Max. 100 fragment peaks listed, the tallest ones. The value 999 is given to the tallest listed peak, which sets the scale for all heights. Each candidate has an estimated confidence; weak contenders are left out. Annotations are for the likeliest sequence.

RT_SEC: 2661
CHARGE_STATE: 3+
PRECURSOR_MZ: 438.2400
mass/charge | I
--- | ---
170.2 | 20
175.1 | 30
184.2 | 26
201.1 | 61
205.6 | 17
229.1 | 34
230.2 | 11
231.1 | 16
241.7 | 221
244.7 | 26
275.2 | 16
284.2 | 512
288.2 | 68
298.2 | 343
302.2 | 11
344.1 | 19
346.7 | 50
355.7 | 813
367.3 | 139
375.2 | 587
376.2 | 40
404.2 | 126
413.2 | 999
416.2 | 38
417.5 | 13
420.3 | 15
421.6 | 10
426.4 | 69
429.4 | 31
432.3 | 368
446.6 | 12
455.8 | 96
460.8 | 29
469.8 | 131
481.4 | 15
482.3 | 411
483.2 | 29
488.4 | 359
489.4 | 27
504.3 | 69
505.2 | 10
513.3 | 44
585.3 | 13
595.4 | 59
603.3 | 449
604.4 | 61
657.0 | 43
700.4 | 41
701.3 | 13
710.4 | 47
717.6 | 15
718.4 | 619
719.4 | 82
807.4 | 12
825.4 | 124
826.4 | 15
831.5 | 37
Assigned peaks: 175.1 y(1) +R, 288.2 y(2) +L, 375.2 y(3) +S, 488.4 y(4) +L, 244.7 y(4)²⁺, 603.3 y(5) +D, 718.4 y(6) +D, 831.5 y(7) +L, 416.2 y(7)²⁺, 367.3 b(1) +[TMT6plex]-H, 184.2 b(1)²⁺, 482.3 b(2) +D, 241.7 b(2)²⁺, 595.4 b(3) +L, 298.2 b(3)²⁺, 710.4 b(4) +D, 355.7 b(4)²⁺, 825.4 b(5) +D, 413.2 b(5)²⁺, 469.8 b(6)²⁺ +L, 513.3 b(7)²⁺ +S, 700.4 y(6)-H2O, 346.7 b(4)-H2O²⁺, 404.2 b(5)-H2O²⁺, 460.8 b(6)-H2O²⁺, 504.3 b(7)-H2O²⁺, 432.3 precursor-H2O³⁺, 376.2 y(3) iso1, 483.2 b(2) iso1, 489.4 y(4) iso1, 604.4 y(5) iso1, 701.3 y(6)-H2O iso1, 719.4 y(6) iso1, 826.4 b(5) iso1
ID: [TMT6plex]-HDLDDLSLR
Estimated confidence: 0.99
Other possibilities: -
PTMs: a TMT 6/10/11-plex tag on the N-terminus
Molecular formula: C53[13C]4H94N15[15N]O19
Monoisotopic mass: 1311.6986 Da
Precursor mass error: -0.3 ppm
Share of listed intensity explained: 86%
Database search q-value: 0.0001
Organism: Homo sapiens
Observed mass: 1311.698 Da
Residues the ladder does not order: none

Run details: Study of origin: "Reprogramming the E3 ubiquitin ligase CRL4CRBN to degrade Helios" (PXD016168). The sample was obtained from Homo sapiens. The sample: run type: fraction series; strain: Jurkat; material: cells; health: T-cell acute lymphoblastic leukemia cell line; time: 4 hours; tmt channels: vehicle (DMSO) x3, ALV1 1 µM, ALV2 1 µM; fraction: 10. Digestion of the proteins employed trypsin. Fragmentation: CID; instrument: Orbitrap Fusion Lumos. The fragment scans are low resolution (about ±0.5 m/z).